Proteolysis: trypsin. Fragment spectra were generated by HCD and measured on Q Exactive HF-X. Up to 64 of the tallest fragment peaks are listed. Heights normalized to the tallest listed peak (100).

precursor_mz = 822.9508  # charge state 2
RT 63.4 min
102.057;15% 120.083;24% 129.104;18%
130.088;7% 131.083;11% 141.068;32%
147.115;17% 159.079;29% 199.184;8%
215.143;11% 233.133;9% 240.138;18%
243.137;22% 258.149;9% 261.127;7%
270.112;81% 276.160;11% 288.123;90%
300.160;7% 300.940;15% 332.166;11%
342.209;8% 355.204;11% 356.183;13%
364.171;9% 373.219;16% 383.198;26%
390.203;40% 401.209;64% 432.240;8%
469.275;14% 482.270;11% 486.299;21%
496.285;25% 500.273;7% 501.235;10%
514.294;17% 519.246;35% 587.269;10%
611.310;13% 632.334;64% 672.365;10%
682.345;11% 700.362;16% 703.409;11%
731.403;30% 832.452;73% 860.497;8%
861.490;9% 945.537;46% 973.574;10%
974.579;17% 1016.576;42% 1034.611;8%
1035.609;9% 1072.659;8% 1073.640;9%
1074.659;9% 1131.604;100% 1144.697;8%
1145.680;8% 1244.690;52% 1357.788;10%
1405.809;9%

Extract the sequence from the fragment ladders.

Precursor neutral mass is 1643.887 Da (m/z 822.9508, charge state 2+).

y series, read from the C-terminus, beginning at water plus a proton (19.018):
y1 147.115: +128.097 = K
y2 276.160: +129.045 = E
y3 390.203: +114.043 = N
y4 519.246: +129.043 = E
y5 632.334: +113.088 = L/I
y6 731.403: +99.069 = V
y7 832.452: +101.049 = T
y8 945.537: +113.085 = L/I
y9 1016.576: +71.039 = A
y10 1131.604: +115.028 = D
y11 1244.690: +113.086 = L/I
y12 1357.788: +113.098 = L/I
From the last y ion to the intact peptide (MH+): 287.11 = residues left unassigned

b ladder from the N-terminus, baseline proton = 1.007:
b2 159.079: +158.072 = a gap that may be A + S, or G + T (this step gives no order)
b3 288.123: +129.044 = E
b4 401.209: +113.086 = L/I
b5 514.294: +113.085 = L/I
b(n) 700.362: +186.068 = a gap that may be W, or A + D, or E + G (this step gives no order)

From these steps alone: [158.072]ELLDALTVLENEK. Read L as L or I.

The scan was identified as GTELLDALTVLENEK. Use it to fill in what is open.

158.072: GT, 158.069 by calculation
The peptide's calculated mass is 1643.862 Da.

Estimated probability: 99%
Peaks accounted for: y1+ +K = 147.115 | y2+ +E = 276.160 | y3+ +N = 390.203 | y4+ +E = 519.246 | y5+ +L = 632.334 | y6+ +V = 731.403 | y7+ +T = 832.452 | y8+ +L = 945.537 | y9+ +A = 1016.576 | y10+ +D = 1131.604 | y11+ +L = 1244.690 | y12+ +L = 1357.788 | b2+ +GT = 159.079 | b3+ +E = 288.123 | b4+ +L = 401.209 | b5+ +L = 514.294 | b7+ +DA = 700.362 | y1-H2O+ = 129.104 | y1-NH3+ = 130.088 | y2-H2O+ = 258.149 | y4-H2O+ = 501.235 | b2-H2O+ = 141.068 | b3-H2O+ = 270.112 | b4-H2O+ = 383.198 | b5-H2O+ = 496.285 | b6-H2O+ = 611.310 | b7-H2O+ = 682.345 | a2+ = 131.083 | a5+ = 486.299 | a7+ = 672.365 | internal LT = 215.143 | internal EL = 243.137 | internal LDA = 300.160 | internal LLD = 342.209 | E immonium = 102.057